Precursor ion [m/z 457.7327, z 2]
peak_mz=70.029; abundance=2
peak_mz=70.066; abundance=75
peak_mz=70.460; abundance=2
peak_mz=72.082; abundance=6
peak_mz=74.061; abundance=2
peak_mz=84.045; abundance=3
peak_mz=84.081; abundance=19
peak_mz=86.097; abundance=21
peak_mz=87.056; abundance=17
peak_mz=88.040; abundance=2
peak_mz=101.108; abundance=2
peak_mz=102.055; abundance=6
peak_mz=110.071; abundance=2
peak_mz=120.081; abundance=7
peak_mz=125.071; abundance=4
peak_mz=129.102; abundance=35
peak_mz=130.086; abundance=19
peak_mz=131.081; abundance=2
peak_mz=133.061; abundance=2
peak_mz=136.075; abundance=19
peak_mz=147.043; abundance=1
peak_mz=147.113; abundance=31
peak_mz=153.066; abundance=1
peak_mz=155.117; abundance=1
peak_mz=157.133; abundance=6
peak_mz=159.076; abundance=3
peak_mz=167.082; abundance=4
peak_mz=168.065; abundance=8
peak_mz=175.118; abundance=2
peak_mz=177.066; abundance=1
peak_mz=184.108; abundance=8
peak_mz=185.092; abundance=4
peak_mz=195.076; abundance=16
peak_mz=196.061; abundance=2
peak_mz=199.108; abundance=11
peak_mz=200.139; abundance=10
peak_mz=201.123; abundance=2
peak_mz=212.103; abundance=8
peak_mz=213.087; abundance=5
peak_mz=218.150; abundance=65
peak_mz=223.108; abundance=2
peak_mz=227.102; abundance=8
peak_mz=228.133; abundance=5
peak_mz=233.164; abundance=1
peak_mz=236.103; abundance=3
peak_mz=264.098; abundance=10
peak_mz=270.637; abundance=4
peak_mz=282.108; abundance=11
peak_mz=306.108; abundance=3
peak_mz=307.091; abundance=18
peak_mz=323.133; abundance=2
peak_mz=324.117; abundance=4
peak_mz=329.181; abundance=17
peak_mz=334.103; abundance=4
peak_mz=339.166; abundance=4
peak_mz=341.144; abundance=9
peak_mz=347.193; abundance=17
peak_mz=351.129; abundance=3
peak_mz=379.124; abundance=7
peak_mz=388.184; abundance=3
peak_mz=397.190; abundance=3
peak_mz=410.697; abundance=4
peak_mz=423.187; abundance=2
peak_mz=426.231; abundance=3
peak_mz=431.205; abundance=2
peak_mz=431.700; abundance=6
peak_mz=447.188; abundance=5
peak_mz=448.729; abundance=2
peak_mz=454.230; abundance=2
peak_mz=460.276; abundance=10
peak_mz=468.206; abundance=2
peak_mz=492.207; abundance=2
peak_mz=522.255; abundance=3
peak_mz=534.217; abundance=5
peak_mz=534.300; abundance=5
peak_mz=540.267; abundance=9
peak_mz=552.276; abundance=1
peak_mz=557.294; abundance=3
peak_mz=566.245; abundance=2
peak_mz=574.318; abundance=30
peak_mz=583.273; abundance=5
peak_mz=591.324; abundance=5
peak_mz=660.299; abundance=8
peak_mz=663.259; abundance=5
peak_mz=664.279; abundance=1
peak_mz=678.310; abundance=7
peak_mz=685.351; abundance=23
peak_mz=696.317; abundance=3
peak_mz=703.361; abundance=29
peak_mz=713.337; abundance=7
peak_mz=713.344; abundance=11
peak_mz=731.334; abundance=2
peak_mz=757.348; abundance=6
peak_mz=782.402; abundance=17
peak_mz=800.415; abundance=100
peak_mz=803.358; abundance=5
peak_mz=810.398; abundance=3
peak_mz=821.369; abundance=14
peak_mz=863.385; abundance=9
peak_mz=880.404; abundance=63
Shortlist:
- NPENLEAK (firm)
Monoisotopic mass: 913.4505 Da | Backbone bonds with an ion: 7 of 7 | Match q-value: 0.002 | Protein: Thrombospondin type 3 repeat-containing protein (SAMN05444388_109118, A0A1M5S404) | Location: 444-451 | Species: Flavobacterium johnsoniae | Observed mass: 913.451 Da | Cleavage: one end was not made by the enzyme | Order taken from the database: none
Fragment annotation:
147.11  y1
218.15  y2
347.19  y3
460.28  y4
574.32  y5
703.36  y6
800.42  y7
212.10  b2
341.14  b3
129.10  y1-H2O
130.09  y1-NH3
200.14  y2-H2O
201.12  y2-NH3
329.18  y3-H2O
557.29  y5-NH3
685.35  y6-H2O
782.40  y7-H2O
195.08  b2-NH3
323.13  b3-H2O
324.12  b3-NH3
87.06  a1
184.11  a2
448.73  prec-H2O++
199.11  internal PE-CO
227.10  internal PE
228.13  internal NL
454.23  internal PENL
583.27  internal PENLE
70.07  imm. P
84.05  imm. E-H2O
84.08  imm. K-NH3
86.10  imm. L/I
101.11  imm. K
102.06  imm. E

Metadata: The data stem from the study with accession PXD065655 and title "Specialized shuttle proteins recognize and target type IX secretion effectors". The sample derives from Flavobacterium johnsoniae. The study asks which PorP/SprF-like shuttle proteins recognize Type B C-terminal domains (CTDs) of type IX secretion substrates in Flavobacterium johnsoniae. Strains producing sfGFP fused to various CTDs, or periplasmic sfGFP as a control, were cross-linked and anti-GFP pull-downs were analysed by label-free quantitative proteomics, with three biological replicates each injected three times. Recorded for this sample: strain: CJ1827 (streptomycin-resistant derivative of ATCC 17061); material: cell lysate; medium: Casitone Yeast Extract (CYE); extract: anti-GFP co-immunoprecipitation after DSSO cross-linking. Digestion of the proteins employed trypsin. Data were collected on Q Exactive Plus. The peak lists were processed by MaxQuant, which moves fragments of known charge to their 1+ m/z.